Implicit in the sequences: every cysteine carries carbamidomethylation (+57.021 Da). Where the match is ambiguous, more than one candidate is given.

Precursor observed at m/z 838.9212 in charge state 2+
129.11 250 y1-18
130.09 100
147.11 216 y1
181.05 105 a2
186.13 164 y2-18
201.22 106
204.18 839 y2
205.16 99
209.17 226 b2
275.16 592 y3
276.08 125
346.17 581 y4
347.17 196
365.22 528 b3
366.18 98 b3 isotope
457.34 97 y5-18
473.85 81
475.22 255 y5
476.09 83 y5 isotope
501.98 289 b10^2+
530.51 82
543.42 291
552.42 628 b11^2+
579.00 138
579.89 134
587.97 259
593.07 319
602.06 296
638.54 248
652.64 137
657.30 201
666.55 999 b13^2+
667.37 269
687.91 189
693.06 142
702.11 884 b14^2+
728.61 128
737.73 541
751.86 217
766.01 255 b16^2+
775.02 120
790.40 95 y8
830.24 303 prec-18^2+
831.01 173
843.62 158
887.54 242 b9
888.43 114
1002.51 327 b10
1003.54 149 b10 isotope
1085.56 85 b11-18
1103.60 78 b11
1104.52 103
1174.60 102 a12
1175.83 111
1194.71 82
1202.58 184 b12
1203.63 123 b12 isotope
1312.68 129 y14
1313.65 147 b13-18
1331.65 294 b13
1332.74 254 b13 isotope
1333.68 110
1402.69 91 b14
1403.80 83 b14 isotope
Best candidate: HARPPGVGDDTVEAAGK (prob. 0.99)
Mods: none
Share of listed intensity explained: 65%
Bonds covered: 10 of 16
Observed mass: 1675.828 Da
Residues the ladder does not order: H1-A2, P4-D9

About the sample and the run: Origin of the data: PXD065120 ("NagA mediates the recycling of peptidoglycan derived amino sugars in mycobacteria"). Species of origin: Mycolicibacterium smegmatis. Recorded for this sample: material: whole cells; medium: Middlebrook 7H9; time: mid-exponential phase (OD600 0.8); genotype: nagA deletion mutant. Digestion enzyme: trypsin. Run on Orbitrap Fusion. The fragment scans are low resolution (about ±0.5 m/z).